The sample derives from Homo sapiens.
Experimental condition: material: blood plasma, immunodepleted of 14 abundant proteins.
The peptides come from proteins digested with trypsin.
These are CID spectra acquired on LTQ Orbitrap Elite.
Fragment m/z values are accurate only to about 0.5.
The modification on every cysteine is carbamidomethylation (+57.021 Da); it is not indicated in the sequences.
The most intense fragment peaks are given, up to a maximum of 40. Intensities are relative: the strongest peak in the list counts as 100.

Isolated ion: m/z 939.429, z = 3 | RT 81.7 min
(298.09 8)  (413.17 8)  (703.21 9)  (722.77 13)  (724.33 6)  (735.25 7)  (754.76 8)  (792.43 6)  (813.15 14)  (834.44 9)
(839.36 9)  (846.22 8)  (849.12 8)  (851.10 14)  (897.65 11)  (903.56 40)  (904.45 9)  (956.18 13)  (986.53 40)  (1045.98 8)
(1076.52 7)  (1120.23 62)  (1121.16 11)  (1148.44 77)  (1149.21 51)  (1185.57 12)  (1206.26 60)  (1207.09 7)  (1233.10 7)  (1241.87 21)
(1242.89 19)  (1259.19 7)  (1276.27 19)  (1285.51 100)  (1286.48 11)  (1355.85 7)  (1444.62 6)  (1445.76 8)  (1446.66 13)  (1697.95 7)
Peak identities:
* 1120.23 = y16
* 849.12 = y24^2
* 956.18 = y27^2
* 1259.19 = y34^2
* 703.21 = b7
* 1148.44 = b31^2
* 1206.26 = y33-H2O^2
* 1446.66 = b18-H2O
* 839.36 = b21-H2O^2
* 1121.16 = y16 13C
Top candidate: KIGSGFLSGGGGTGSSGGSGSGGGGSGGGGGGGSSGR isolated at M+1, 55%
Observed mass: 2815.265 Da (M+1 peak)